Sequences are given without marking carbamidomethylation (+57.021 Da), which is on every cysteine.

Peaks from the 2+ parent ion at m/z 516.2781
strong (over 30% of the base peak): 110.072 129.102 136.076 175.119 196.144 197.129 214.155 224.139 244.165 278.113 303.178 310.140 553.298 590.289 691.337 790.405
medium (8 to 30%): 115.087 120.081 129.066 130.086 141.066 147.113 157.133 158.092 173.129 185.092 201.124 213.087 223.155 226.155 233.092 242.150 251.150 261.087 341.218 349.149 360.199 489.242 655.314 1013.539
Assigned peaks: 175.119 [y1], 360.199 [y3], 489.242 [y4], 590.289 [y5], 691.337 [y6], 790.405 [y7], 242.150 [b2], 341.218 [b3], 158.092 [y1-17], 224.139 [b2-18], 214.155 [a2]
Potential peptides:
1. QLVTTEQGR (99%)
Molecular formula: C42H74N14O16; Theoretical neutral mass: 1030.5407 Da; Error: +0.9 ppm; Matched intensity: 33%; Backbone bonds with an ion: 6 of 8; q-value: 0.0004

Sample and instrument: The study's record names Spodoptera frugiperda and Trichoplusia ni. Conditions of this sample: strain: Sf21; material: cells; extract: tryptic peptides, high pH reversed-phase prefractionated; method: MaxQuant Andromeda peak list, HCD FTMS. Protein cleavage by trypsin. Fragments with a clear isotope pattern were recalculated as singly charged ions.